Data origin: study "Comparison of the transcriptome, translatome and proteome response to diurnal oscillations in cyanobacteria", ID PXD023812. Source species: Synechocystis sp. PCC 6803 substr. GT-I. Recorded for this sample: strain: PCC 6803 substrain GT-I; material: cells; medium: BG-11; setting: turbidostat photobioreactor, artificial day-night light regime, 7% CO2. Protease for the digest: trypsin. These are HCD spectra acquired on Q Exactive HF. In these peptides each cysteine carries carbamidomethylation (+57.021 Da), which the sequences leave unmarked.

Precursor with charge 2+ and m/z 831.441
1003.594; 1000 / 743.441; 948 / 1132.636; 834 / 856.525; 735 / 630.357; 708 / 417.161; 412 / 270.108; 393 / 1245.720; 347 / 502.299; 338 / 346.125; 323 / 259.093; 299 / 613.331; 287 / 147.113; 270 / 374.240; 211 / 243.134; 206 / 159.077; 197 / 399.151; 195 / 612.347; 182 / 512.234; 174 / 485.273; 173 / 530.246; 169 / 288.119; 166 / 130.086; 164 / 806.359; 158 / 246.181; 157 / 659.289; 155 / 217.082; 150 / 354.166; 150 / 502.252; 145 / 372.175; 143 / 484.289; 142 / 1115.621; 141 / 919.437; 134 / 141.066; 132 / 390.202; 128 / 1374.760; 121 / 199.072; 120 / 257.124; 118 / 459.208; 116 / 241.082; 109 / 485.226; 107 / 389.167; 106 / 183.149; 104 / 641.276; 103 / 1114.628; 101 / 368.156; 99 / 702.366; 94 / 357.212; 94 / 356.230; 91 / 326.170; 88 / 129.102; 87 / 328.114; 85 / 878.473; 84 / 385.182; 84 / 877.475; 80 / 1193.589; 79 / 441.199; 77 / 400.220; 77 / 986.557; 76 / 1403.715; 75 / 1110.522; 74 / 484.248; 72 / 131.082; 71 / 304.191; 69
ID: ASEELEFLIQQQVK (prob. 99%)
PTMs: none | Calculated monoisotopic mass: 1660.8672 Da | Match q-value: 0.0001 | From protein: Slr1970 protein (slr1970, P74113) | Position in protein: 120-133 | Organism: Synechocystis sp. | Neutral mass: 1660.867 Da
Annotated peaks: {"1003.594": "y8", "743.441": "y6", "1132.636": "y9", "856.525": "y7", "630.357": "y5", "417.161": "b4", "270.108": "b3-H2O", "1245.720": "y10", "502.299": "y4", "346.125": "int SEE", "259.093": "int EE", "613.331": "y5-NH3", "147.113": "y1", "374.240": "y3", "243.134": "int EL", "159.077": "b2", "399.151": "b4-H2O", "512.234": "b5-H2O", "485.273": "y4-NH3", "530.246": "b5", "288.119": "b3", "130.086": "y1-NH3", "806.359": "b7", "246.181": "y2", "659.289": "b6", "217.082": "int SE", "354.166": "int EEL-H2O", "502.252": "a5", "372.175": "int EEL", "484.289": "y4-H2O", "919.437": "b8", "141.066": "b2-H2O", "390.202": "int LEF", "1374.760": "y11", "199.072": "int SE-H2O", "257.124": "int QQ", "459.208": "int SEEL", "241.082": "int EE-H2O", "389.167": "a4", "641.276": "b6-H2O", "1114.628": "y9-H2O", "357.212": "y3-NH3", "356.230": "y3-H2O", "129.102": "y1-H2O", "328.114": "int SEE-H2O", "385.182": "int QQQ", "484.248": "int QQQV", "131.082": "a2"}